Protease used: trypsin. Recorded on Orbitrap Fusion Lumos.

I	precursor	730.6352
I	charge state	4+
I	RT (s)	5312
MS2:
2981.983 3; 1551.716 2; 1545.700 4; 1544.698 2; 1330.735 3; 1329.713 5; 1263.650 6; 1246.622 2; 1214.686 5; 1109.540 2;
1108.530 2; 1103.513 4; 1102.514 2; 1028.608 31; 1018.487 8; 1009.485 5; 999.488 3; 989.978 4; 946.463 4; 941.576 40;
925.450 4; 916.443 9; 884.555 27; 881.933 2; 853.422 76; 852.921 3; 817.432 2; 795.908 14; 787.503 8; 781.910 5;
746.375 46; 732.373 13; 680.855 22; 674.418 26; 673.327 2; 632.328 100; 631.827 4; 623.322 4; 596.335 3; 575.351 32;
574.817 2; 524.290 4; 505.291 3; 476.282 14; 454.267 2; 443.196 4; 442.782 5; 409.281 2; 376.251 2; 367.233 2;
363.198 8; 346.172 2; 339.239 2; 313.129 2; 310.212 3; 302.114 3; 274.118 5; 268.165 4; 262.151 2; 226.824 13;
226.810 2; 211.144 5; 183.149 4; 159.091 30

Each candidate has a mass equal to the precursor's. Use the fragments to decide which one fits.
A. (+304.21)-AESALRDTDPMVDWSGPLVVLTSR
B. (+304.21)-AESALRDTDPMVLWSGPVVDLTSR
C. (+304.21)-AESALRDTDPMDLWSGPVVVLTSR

Answer: A ((+304.21)-AESALRDTDPMVDWSGPLVVLTSR).

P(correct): 99%
Fragment annotation: imm W at 159.09 | PL-CO internal at 183.15 | PL internal at 211.14 | y2 at 262.15 | GPL internal at 268.17 | WS internal at 274.12 | DW internal at 302.11 | PLV internal at 310.21 | y3-NH3 at 346.17 | y3 at 363.20 | GPLV internal at 367.23 | b1 at 376.25 | PLVV internal at 409.28 | y8++ at 442.78 | DPMV internal at 443.20 | y4 at 476.28 | b2 at 505.29 | b7++ at 524.29 | b8++ at 574.82 | y5 at 575.35 | b9-H2O++ at 623.32 | b9++ at 632.33 | y6 at 674.42 | b10++ at 680.86 | b11++ at 746.38 | y7 at 787.50 | b12++ at 795.91 | b13++ at 853.42 | y8 at 884.56 | y9 at 941.58 | b14++ at 946.46 | b15++ at 989.98 | b16-H2O++ at 1009.49 | b16++ at 1018.49 | y10 at 1028.61 | y11 at 1214.69 | b9-NH3 at 1246.62 | b9 at 1263.65 | y12 at 1329.71